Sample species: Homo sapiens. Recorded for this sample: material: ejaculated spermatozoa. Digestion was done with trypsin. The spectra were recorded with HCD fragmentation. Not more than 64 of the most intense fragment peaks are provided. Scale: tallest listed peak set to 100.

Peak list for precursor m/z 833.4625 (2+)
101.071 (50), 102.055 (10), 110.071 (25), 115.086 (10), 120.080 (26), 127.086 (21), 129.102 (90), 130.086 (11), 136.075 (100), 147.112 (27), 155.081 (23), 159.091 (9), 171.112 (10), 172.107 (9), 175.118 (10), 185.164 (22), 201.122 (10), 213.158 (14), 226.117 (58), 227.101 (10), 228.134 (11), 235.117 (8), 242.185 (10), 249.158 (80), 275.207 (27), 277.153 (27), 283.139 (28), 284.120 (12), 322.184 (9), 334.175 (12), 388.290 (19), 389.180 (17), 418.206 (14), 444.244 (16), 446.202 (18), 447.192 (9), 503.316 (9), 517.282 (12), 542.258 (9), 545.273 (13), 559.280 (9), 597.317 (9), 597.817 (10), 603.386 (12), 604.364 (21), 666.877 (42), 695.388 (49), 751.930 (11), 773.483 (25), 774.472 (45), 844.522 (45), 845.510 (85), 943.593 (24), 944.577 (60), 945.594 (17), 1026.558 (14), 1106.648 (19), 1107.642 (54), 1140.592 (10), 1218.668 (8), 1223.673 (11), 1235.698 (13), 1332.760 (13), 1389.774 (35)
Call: YLGPQYVAGITN[Deamidated]LKK
Match confidence: 0.99
Modified residues: deamidation on N12; Molecular formula: C78H124N18O22; Theoretical neutral mass: 1664.9138 Da; Bonds covered: 13 of 14; Protein: Lactotransferrin (LTF, P02788); Neutral mass: 1664.910 Da
Fragment assignments:
101.071	imm Q
127.086	int. GP-CO
129.102	y1-H2O
130.086	y1-NH3
136.075	imm Y
147.112	y1
155.081	int. GP
171.112	int. LG
226.117	int. PQ
228.134	int. VAG
242.185	int. LK
249.158	a2
275.207	y2
277.153	b2
283.139	int. GPQ
334.175	b3
388.290	y3
389.180	int. PQY
446.202	int. GPQY
503.316	y4
542.258	b5-NH3
559.280	b5
604.364	y5
666.877	y12++
695.388	y13++
751.930	y14++
774.472	y7
845.510	y8
944.577	y9
1107.642	y10
1218.668	y11-NH3
1235.698	y11
1332.760	y12
1389.774	y13